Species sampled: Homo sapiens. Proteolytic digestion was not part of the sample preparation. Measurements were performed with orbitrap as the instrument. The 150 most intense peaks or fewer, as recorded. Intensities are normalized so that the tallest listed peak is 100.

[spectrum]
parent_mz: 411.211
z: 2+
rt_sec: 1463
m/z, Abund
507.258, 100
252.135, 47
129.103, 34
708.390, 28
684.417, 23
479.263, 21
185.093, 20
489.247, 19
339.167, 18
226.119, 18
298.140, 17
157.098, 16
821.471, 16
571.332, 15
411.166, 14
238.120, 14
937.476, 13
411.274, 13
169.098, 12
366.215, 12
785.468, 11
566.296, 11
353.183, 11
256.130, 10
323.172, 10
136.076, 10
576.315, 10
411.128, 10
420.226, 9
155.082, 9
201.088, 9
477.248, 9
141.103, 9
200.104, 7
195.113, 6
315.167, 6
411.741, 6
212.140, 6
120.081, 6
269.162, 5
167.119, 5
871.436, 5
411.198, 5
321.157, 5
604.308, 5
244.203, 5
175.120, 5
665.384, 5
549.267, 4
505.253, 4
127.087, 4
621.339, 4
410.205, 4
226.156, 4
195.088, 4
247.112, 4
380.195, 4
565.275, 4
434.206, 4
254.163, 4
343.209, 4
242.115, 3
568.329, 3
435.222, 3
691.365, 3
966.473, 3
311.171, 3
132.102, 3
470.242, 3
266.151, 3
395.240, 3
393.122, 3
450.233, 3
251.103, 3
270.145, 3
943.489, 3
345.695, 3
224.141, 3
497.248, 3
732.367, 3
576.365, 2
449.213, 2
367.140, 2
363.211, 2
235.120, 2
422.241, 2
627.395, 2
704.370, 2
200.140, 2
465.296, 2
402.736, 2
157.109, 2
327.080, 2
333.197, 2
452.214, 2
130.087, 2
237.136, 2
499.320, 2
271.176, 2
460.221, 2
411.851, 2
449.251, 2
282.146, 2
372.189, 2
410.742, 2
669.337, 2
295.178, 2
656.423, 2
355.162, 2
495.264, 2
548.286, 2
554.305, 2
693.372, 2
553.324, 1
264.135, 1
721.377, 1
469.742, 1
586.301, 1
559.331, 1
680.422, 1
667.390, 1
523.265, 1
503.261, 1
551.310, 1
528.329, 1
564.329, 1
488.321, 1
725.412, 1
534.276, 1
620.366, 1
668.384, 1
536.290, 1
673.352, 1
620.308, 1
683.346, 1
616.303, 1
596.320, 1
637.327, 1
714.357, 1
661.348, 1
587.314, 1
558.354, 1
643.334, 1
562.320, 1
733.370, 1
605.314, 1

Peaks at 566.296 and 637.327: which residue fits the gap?
The difference is 71.031, which corresponds to alanine (A), residue mass 71.037.

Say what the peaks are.
* 315.167 = y3 +PQA
* 372.189 = y4 +G
* 566.296 = y6 +PP
* 637.327 = y7 +A
* 185.093 = b2 +SP
* 256.130 = b3 +A
* 353.183 = b4 +P
* 450.233 = b5 +P
* 507.258 = b6 +G
* 604.308 = b7 +P
* 732.367 = b8 +Q
* 200.104 = y2-H2O
* 201.088 = y2-NH3
* 298.140 = y3-NH3
* 355.162 = y4-NH3
* 452.214 = y5-NH3
* 549.267 = y6-NH3
* 620.308 = y7-NH3
* 238.120 = b3-H2O
* 489.247 = b6-H2O
* 586.301 = b7-H2O
* 714.357 = b8-H2O
* 157.098 = a2
* 422.241 = a5
* 479.263 = a6
* 576.315 = a7
* 704.370 = a8
* 252.135 = PPG internal
* 266.151 = PAP internal
* 323.172 = APPG internal
* 380.195 = PGPQ internal
* 420.226 = PAPPG internal
* 477.248 = PPGPQ internal
* 605.314 = b7 M+1
* 733.370 = b8 M+1

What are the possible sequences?
SPAPPGPQA (confident)